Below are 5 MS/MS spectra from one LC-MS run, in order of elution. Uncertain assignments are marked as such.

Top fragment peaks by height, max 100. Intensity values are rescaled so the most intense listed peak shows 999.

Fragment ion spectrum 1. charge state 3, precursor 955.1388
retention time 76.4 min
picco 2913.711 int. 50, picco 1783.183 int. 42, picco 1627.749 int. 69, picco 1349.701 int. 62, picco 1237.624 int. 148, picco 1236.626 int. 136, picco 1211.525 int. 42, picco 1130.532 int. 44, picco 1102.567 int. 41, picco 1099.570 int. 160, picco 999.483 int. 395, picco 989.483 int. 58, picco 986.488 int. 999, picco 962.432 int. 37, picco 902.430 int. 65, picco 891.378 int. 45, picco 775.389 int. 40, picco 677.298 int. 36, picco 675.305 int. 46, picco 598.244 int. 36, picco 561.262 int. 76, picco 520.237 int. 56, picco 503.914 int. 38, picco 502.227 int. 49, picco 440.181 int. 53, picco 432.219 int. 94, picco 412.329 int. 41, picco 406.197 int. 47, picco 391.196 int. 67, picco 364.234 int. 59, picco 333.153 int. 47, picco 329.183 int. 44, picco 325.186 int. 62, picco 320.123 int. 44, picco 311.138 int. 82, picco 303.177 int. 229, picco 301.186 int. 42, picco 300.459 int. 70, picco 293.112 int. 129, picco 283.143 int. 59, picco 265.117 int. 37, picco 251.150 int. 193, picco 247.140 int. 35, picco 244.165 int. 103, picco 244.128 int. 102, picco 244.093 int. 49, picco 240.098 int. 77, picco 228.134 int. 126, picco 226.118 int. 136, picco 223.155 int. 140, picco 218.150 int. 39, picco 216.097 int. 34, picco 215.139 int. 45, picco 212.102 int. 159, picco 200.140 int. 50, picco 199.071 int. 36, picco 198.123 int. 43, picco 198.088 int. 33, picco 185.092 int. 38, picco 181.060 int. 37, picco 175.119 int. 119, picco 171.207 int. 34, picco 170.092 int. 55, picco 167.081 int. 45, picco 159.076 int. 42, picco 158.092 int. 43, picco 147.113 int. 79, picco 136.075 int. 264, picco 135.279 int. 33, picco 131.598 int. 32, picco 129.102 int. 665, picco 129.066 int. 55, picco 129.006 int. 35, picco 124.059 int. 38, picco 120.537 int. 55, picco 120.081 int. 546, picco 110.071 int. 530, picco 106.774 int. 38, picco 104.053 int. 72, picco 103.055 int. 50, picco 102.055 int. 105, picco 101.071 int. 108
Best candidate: FN[Deamidated]KEQQN[Deamidated]AFYEILHLPNLTEEQR
Assignment confidence: 0.65
Other candidates: FN[Deamidated]KEQQ[Deamidated]NAFYEILHLPNLTEEQR - 0.20; FN[Deamidated]KEQ[Deamidated]QNAFYEILHLPNLTEEQR - 0.15
Too few site-determining ions to place the modification firmly.
Identified fragments (top candidate): immonium Q at 101.071, immonium E at 102.055, immonium H at 110.071, immonium F at 120.081, immonium Y at 136.075, y1-NH3 at 158.092, y1 at 175.119, int. NL-CO at 200.140, int. PN at 212.102, int. LT at 215.139, int. QN[Deamidated]-CO at 216.097, int. LH-CO at 223.155, int. NL at 228.134, int. QN[Deamidated] at 244.093, int. N[Deamidated]K at 244.128, int. LH at 251.150, int. YE-CO at 265.117, int. FY-CO at 283.143, int. YE at 293.112, y2 at 303.177, int. FY at 311.138, int. LPN at 325.186, int. NLT at 329.183, int. ILH at 364.234, b3 at 391.196, int. YEI at 406.197, y3 at 432.219, int. FYE at 440.181, b4-H2O at 502.227, b4 at 520.237, y4 at 561.262, y6 at 775.389, b7 at 891.378, b8 at 962.432, y8 at 986.488, y9 at 1099.570, y10 at 1236.626, y10 isotope at 1237.624, y11 at 1349.701, b13 at 1627.749

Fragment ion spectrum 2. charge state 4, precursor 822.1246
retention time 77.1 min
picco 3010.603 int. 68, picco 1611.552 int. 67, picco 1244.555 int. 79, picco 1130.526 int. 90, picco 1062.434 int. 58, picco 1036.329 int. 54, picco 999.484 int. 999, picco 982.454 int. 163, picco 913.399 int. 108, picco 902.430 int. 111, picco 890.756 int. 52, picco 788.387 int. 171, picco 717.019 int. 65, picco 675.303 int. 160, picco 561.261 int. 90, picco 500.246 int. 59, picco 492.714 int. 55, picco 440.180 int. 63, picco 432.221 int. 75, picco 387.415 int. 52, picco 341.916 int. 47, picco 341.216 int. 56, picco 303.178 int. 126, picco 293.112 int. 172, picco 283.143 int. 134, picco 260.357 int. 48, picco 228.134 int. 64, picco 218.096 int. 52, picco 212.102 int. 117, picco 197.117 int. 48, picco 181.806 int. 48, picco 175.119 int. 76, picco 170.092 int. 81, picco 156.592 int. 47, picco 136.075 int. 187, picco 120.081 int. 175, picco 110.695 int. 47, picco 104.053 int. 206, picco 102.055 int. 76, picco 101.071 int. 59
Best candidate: ADN[Deamidated]NFNKEQQNAFYEILNMPNLNEEQR at M+1
Assignment confidence: 0.20
Other candidates: ADN[Deamidated]NFNKEQQN[Deamidated]AFYEILNMPNLNEEQR - 0.10; ADNN[Deamidated]FNKEQQN[Deamidated]AFYEILNMPNLNEEQR - 0.10; ADNNFN[Deamidated]KEQQN[Deamidated]AFYEILNMPNLNEEQR - 0.10
Identified fragments (top candidate): immonium Q at 101.071, immonium E at 102.055, immonium M at 104.053, immonium F at 120.081, immonium Y at 136.075, y1 at 175.119, int. PN at 212.102, int. LN at 228.134, int. YE at 293.112, y2 at 303.178, int. ILN at 341.216, y3 at 432.221, int. FYE at 440.180, y8++ at 500.246, y4 at 561.261, y5 at 675.303, y6 at 788.387, y7 at 902.430, y8-NH3 at 982.454, y8 at 999.484, b9 at 1062.434, y9 at 1130.526, y10 at 1244.555

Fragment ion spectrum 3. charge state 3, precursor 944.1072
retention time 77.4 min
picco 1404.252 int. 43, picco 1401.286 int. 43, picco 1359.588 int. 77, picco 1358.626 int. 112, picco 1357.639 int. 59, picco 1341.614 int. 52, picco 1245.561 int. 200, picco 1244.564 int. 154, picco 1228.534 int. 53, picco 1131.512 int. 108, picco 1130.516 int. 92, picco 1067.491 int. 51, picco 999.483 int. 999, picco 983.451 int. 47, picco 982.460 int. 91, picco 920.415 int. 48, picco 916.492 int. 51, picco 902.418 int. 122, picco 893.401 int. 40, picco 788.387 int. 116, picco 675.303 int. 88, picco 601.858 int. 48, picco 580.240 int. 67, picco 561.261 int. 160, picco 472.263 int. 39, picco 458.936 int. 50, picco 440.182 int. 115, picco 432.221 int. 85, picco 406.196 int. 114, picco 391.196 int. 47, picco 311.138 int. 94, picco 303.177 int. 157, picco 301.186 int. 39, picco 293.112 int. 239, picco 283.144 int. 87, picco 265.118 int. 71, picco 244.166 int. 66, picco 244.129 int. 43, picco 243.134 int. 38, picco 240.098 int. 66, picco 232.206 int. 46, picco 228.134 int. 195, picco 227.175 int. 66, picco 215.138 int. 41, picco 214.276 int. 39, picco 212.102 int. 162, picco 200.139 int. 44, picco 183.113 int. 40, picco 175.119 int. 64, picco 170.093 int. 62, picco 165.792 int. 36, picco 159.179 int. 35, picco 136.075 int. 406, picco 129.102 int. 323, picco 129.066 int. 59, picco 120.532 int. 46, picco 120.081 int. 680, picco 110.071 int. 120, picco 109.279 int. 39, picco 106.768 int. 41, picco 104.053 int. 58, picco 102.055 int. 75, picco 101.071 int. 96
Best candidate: FN[Deamidated]KDQQSAFYEILNMPNLNEEQR at M+1
Assignment confidence: 0.65
Other candidates: FN[Deamidated]KDQQSAFYEILN[Deamidated]MPNLNEEQR - 0.20
The extra dalton could be deamidation or an isotope peak.
Identified fragments (top candidate): immonium Q at 101.071, immonium E at 102.055, immonium M at 104.053, immonium F at 120.081, immonium Y at 136.075, y1 at 175.119, int. LN-CO at 200.139, int. PN at 212.102, int. EI-CO at 215.138, int. IL at 227.175, int. LN at 228.134, int. EI at 243.134, int. N[Deamidated]K at 244.129, int. YE-CO at 265.118, int. FY-CO at 283.144, int. YE at 293.112, y2 at 303.177, int. FY at 311.138, b3 at 391.196, int. YEI at 406.196, y3 at 432.221, int. FYE at 440.182, y4 at 561.261, y5 at 675.303, y6 at 788.387, y7 at 902.418, b8 at 920.415, y8-NH3 at 982.460, y8 at 999.483, b9 at 1067.491, y9 at 1130.516, y9 isotope at 1131.512, y10 at 1244.564, y10 isotope at 1245.561, y22++ at 1341.614, y11 at 1357.639, b11 at 1359.588

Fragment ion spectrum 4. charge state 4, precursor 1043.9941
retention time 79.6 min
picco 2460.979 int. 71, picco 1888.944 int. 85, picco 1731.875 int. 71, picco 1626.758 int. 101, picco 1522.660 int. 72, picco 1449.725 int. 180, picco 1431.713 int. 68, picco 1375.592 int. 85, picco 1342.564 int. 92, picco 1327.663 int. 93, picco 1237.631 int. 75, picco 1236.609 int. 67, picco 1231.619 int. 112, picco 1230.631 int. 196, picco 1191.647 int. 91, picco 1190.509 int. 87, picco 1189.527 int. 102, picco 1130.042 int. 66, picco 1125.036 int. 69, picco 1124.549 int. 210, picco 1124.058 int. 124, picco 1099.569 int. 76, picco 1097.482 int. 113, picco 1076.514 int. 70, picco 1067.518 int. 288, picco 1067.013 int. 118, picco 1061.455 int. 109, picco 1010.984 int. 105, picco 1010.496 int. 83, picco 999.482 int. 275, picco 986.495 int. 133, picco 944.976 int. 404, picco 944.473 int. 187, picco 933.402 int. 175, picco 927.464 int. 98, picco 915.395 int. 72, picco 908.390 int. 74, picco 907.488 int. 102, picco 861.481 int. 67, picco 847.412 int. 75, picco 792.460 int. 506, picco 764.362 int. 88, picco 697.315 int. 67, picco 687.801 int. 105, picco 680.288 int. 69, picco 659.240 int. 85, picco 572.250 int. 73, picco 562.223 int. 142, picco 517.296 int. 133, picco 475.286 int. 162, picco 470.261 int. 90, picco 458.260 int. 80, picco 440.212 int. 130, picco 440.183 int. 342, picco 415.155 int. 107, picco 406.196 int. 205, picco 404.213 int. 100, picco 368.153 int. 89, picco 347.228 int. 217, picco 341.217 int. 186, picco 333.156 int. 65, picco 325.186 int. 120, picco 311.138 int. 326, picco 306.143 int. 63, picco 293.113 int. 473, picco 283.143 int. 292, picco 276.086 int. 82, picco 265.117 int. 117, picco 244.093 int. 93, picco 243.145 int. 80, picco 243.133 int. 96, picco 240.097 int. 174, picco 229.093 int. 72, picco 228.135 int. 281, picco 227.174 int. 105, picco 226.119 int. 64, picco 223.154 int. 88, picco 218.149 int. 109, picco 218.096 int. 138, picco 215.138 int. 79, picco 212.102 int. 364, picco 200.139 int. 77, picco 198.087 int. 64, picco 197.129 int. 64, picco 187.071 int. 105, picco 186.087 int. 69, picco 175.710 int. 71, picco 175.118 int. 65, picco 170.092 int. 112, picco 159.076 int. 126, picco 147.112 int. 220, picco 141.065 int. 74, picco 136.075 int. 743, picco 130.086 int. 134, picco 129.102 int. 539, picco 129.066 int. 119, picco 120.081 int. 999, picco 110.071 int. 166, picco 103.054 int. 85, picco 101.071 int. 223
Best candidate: ADNNFNKEQQNAFYEILNMPNLN[Deamidated]EEQRN[Deamidated]GFIQSLK
Assignment confidence: 0.50
Other candidates: ADNNFNKEQQNAFYEILNMPN[Deamidated]LNEEQRN[Deamidated]GFIQSLK - 0.45
Too few site-determining ions to place the modification firmly.
Identified fragments (top candidate): immonium Q at 101.071, immonium F at 120.081, y1-H2O at 129.102, y1-NH3 at 130.086, immonium Y at 136.075, y1 at 147.112, a2 at 159.076, b2 at 187.071, int. PNL at 325.186, int. NAF at 333.156, int. ILN at 341.217, y3 at 347.228, int. YEI at 406.196, b4 at 415.155, int. FYE at 440.183, int. PNLN[Deamidated] at 440.212, y4-NH3 at 458.260, int. EILN at 470.261, y4 at 475.286, b5 at 562.223, b6-NH3 at 659.240, b12++ at 687.801, y7 at 792.460, y8 at 907.488, b8-H2O at 915.395, b8 at 933.402, y16++ at 944.976, y17++ at 1010.496, b9 at 1061.455, y18++ at 1067.518, y19++ at 1124.058, b10 at 1189.527, y10 at 1191.647, y21-NH3++ at 1236.609, y12-H2O at 1431.713, y12 at 1449.725, y16 at 1888.944

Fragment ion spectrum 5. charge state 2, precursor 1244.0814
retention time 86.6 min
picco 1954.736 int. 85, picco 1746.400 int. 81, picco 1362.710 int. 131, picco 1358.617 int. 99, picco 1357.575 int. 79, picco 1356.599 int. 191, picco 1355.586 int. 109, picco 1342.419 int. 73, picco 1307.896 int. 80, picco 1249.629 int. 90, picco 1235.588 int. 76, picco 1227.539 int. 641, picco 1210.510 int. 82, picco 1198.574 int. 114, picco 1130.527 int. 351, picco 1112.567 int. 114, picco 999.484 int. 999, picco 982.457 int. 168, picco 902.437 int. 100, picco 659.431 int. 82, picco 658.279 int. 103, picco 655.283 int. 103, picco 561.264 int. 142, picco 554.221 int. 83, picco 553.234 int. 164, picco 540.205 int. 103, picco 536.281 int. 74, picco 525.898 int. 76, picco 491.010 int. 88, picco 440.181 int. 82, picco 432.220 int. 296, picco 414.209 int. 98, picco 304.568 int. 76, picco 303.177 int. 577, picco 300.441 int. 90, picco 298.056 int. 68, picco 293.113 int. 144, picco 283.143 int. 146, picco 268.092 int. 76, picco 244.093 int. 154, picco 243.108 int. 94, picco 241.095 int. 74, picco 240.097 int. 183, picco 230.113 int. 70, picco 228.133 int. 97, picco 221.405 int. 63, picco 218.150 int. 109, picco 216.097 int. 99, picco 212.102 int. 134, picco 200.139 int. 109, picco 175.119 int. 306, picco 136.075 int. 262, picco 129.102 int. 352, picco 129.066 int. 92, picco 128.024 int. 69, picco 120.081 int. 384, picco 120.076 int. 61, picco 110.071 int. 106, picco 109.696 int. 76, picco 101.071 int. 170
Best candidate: EQQ[Deamidated]NAFYEILHLPNLNEEQR at M+1
Assignment confidence: 0.80
Other candidates: nothing close
Identified fragments: immonium Q at 101.071, immonium H at 110.071, immonium F at 120.081, immonium Y at 136.075, y1 at 175.119, int. NL-CO at 200.139, int. PN at 212.102, int. Q[Deamidated]N-CO at 216.097, int. NL at 228.133, a2 at 230.113, b2-H2O at 240.097, int. Q[Deamidated]N at 244.093, int. YE at 293.113, y2 at 303.177, y3-H2O at 414.209, y3 at 432.220, int. FYE at 440.181, b5-H2O at 554.221, y4 at 561.264, y5-NH3 at 658.279, y7 at 902.437, y8-NH3 at 982.457, y8 at 999.484, y9 at 1112.567, y10 at 1249.629, y11 at 1362.710

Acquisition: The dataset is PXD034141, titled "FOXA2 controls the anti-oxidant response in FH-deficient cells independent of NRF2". The biological material was derived from Mus musculus. The digest was prepared with trypsin. Spectra from Q Exactive HF, fragmentation method HCD.